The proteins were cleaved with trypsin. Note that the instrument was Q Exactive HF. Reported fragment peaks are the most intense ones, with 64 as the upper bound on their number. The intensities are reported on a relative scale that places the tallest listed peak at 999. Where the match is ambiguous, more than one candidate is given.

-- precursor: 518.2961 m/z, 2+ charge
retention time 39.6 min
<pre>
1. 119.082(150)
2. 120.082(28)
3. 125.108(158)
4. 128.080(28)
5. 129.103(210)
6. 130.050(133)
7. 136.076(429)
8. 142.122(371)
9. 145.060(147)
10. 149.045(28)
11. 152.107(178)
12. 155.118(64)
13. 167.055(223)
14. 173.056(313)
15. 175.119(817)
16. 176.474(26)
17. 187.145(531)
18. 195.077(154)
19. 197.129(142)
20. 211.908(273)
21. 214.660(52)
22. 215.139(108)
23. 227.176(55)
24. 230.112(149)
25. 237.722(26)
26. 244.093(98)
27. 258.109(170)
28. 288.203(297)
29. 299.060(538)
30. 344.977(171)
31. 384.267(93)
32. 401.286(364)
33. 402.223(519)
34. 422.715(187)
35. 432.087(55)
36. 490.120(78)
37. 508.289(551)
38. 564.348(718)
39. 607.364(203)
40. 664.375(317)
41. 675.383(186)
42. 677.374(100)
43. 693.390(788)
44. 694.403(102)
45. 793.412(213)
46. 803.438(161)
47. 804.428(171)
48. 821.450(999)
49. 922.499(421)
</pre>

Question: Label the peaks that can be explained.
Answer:
y(1) +R: 175.119
y(2) +I: 288.203
y(3) +L: 401.286
y(4) +Y: 564.348
y(5) +E: 693.390
y(6) +Q: 821.450
y(7) +T: 922.499
b(2) +LT: 215.139
y(5)-H2O: 675.383
y(6)-H2O: 803.438
y(6)-NH3: 804.428
y(6)-H2O^2: 402.223
b(2)-H2O: 197.129
a(2): 187.145
internal-LI: 227.176
internal-TQ: 230.112
internal-QE: 258.109
imm Y: 136.076

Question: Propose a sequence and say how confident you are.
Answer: LTQEYLIR
Est. probability: 0.99

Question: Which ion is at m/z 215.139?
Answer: The m/z 215.139 peak is b(2), meaning the first 2 residues (LT), charge 1+.

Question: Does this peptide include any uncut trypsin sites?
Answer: None present.

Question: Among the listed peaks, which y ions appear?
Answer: y1, y2, y3, y4, y5, y6 and y7.